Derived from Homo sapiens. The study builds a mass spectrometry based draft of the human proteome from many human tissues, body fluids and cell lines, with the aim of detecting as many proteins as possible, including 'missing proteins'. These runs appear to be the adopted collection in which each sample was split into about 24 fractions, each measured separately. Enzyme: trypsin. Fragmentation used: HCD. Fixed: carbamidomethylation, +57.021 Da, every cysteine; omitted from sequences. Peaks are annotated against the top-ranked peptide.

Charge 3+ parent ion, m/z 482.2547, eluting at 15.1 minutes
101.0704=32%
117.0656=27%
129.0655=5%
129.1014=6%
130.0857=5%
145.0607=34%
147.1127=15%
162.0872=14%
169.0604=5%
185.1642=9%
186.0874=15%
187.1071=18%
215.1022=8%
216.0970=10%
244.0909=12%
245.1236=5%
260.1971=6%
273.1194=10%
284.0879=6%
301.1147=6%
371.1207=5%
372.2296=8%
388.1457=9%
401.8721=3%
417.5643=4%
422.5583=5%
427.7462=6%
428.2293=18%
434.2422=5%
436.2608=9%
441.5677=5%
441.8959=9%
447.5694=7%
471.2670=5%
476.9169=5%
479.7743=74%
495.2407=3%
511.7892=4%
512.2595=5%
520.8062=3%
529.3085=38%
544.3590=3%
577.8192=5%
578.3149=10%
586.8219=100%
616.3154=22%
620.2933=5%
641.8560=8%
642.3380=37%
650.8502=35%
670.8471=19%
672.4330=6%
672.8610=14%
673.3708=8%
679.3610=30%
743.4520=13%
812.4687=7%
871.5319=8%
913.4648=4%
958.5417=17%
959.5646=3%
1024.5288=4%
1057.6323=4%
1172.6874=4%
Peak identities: 147.1127 -> y1; 260.1971 -> y2; 544.3590 -> y4; 743.4520 -> y6; 372.2296 -> y6^2; 436.2608 -> y7^2; 958.5417 -> y8; 479.7743 -> y8^2; 529.3085 -> y9^2; 586.8219 -> y10^2; 650.8502 -> y11^2; 679.3610 -> y12^2; 145.0607 -> b2; 273.1194 -> b3; 388.1457 -> b4; 129.1014 -> y1-H2O; 130.0857 -> y1-NH3; 427.7462 -> y7-NH3^2; 577.8192 -> y10-H2O^2; 578.3149 -> y10-NH3^2; 642.3380 -> y11-NH3^2; 670.8471 -> y12-NH3^2; 371.1207 -> b4-NH3; 117.0656 -> a2; 245.1236 -> a3; 186.0874 -> internal-GQ; 187.1071 -> internal-VS; 215.1022 -> internal-DV; 216.0970 -> internal-SQ; 244.0909 -> internal-QD; 301.1147 -> internal-GQD; 101.0704 -> imm. Q
Candidate sequences:
  SGQDVSQAQRQIK (confidence 0.99)
Molecular formula: C58H101N21O22
Calculated mass: 1443.7430 Da
Explained intensity: 74%
Bonds covered: 10 of 12
Measured neutral mass: 1443.742 Da
Order taken from the database: A8-Q9, R10-Q11